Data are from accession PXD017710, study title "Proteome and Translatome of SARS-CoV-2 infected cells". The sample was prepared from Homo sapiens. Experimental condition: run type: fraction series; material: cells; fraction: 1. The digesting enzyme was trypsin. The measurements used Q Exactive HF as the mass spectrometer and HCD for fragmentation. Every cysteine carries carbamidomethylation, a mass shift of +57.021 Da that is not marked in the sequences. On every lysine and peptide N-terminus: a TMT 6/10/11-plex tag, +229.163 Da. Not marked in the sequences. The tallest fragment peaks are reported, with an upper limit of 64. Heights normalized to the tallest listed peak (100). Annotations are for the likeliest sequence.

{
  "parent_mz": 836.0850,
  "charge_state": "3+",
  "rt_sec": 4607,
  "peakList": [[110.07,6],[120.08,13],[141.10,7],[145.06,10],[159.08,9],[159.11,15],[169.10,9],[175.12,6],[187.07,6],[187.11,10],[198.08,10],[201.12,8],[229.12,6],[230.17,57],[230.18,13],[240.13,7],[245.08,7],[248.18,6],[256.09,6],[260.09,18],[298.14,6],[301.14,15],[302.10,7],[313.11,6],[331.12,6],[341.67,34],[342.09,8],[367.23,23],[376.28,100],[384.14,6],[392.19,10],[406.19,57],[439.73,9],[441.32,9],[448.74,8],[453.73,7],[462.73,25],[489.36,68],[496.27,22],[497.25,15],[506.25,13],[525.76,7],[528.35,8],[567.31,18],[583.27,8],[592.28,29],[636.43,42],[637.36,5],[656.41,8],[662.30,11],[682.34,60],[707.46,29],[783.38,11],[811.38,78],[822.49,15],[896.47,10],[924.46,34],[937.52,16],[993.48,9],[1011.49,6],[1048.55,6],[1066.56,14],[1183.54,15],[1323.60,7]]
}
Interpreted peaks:
  376.28 y1
  811.38 b5
  489.36 y2
  682.34 b4
  230.17 intact tag
  406.19 b5²⁺
  636.43 y3
  341.67 b4²⁺
  924.46 b6
  592.28 b9²⁺
  707.46 y4
  462.73 b6²⁺
  367.23 b1
  496.27 b2
  567.31 b3
  260.09 internal SGD
  937.52 y6
  822.49 y5
  1183.54 b9
  159.11 internal SV-CO
  497.25 b7-H2O²⁺
  1066.56 y7
  506.25 b7²⁺
  120.08 imm(F)
  783.38 y13-NH3²⁺
  662.30 b11-H2O²⁺
  187.11 internal SV
  145.06 internal SG
  896.47 a6
  159.08 internal AS
  169.10 internal SV-H2O
  993.48 b7-H2O
  201.12 internal LS
  583.27 b9-H2O²⁺
  1323.60 b11-H2O
  245.08 internal DE
  302.10 internal DDA
  453.73 b6-H2O²⁺
  525.76 b8-H2O²⁺
  1011.49 b7
  1048.55 y7-H2O
  110.07 imm(H)
  331.12 internal SGDA
  229.12 internal VE
  187.07 internal AD
Peptide call: HEADELSGDASVEDDAFIK
Probability: 0.99
Theoretical neutral mass: 2505.2277 Da
Precursor mass error: +2.2 ppm
Explained intensity: 86%
Bonds covered: 15 of 18
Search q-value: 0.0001
Protein: SAFB-like transcription modulator (SLTM, Q9NWH9)
Location: 87-105
Taxon: Homo sapiens
Order taken from the database: G8-D9, A10-V12